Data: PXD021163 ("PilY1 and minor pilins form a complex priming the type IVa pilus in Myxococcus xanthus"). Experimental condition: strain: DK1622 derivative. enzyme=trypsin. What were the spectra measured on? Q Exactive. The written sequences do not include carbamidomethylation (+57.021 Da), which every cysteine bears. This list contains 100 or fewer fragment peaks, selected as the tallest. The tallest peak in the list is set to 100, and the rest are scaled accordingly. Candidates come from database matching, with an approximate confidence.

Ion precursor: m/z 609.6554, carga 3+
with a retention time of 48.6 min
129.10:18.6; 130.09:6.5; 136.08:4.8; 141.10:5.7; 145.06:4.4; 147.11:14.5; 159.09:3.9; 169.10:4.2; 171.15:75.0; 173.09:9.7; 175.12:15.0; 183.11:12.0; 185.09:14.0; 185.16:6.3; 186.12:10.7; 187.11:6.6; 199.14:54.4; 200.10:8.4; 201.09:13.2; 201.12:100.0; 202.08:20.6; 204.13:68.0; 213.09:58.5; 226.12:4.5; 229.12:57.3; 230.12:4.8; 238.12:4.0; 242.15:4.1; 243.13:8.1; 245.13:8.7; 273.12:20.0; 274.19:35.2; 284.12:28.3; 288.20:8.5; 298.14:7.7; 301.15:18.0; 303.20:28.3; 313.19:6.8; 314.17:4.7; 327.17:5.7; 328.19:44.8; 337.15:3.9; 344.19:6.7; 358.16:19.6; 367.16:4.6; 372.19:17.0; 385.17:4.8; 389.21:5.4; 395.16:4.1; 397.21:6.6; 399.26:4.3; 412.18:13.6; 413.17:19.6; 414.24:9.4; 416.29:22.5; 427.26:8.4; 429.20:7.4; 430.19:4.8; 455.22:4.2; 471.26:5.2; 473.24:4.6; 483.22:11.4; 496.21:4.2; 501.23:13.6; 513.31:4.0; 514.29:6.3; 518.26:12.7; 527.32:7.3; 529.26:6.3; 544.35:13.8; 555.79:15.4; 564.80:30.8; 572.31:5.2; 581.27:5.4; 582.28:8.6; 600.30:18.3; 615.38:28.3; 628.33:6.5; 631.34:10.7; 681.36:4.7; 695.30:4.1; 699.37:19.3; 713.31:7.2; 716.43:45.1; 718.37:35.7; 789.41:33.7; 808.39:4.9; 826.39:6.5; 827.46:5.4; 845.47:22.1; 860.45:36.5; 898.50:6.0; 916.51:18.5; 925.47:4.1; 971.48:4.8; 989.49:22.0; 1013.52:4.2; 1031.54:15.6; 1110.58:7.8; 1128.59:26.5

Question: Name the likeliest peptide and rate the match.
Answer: {"VVEVSGGAPDAETAQLVGK": "99%"}

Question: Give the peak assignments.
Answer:
y1-18	129.10
y1-17	130.09
internal AP-28	141.10
internal SG	145.06
y1	147.11
internal AP	169.10
a2	171.15
internal TA	173.09
internal PD-28	185.09
y2-18	186.12
y2-17	187.11
b2	199.14
internal AQ	200.10
internal AE	201.09
internal VE-28	201.12
internal SGG	202.08
y2	204.13
internal PD	213.09
internal GAP	226.12
internal VE	229.12
internal QL	242.15
internal SGGA	273.12
internal APD	284.12
internal TAQ	301.15
y3	303.20
internal AQL	313.19
b3	328.19
y4-17	399.26
internal PDAE	413.17
y8-18^2	414.24
y4	416.29
b4	427.26
internal ETAQ	430.19
y5-17	527.32
y5	544.35
y11-18^2	555.79
y11^2	564.80
y6	615.38
b7	628.33
b8-18	681.36
b8	699.37
y7	716.43
y8-18	827.46
y8	845.47
y9-18	898.50
y9	916.51
y10-18	1013.52
y10	1031.54
y11-18	1110.58
y11	1128.59

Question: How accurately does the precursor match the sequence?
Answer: Against the calculated m/z of 609.6547, the error is +1.2 ppm.